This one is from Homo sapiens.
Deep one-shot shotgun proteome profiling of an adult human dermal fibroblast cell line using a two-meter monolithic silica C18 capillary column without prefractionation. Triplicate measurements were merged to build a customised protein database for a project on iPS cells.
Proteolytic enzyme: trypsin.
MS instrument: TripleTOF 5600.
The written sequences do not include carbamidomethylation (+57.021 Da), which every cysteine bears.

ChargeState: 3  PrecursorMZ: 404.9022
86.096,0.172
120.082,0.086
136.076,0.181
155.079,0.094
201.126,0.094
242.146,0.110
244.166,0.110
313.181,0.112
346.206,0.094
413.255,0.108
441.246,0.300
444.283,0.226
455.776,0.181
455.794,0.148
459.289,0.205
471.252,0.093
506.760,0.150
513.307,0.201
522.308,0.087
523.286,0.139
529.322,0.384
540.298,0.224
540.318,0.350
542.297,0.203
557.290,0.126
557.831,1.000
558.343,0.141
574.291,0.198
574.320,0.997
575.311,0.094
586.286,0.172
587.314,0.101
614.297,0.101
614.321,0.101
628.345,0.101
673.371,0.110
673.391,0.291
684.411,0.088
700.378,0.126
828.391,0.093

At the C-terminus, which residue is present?
K (lysine).

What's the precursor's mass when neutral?
Using (m/z − 1.00728) × 3, the mass is 1211.685 Da.

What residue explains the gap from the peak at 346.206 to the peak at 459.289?
Subtraction gives 113.083, which matches the residue mass of leucine or isoleucine (L/I) (113.084).

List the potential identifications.
1. LQAQVVDLQAK (prob. 99%)

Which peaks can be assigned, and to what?
* 86.096 = immonium L/I
* 201.126 = y2-NH3
* 242.146 = b2
* 313.181 = b3
* 346.206 = y3
* 441.246 = b4
* 459.289 = y4
* 522.308 = b5-H2O
* 523.286 = b5-NH3
* 540.318 = b5
* 557.290 = y5-NH3
* 574.320 = y5
* 673.391 = y6

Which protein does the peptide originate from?
FYVE and coiled-coil domain-containing protein 1 (FYCO1, Q9BQS8), residues 788 to 798.

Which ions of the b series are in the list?
b2, b3, b4 and b5.

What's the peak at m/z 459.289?
m/z 459.289 is y4: the last 4 residues (LQAK), charge 1+.

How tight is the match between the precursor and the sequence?
The computed m/z is 404.9031; the error is therefore -2.2 ppm.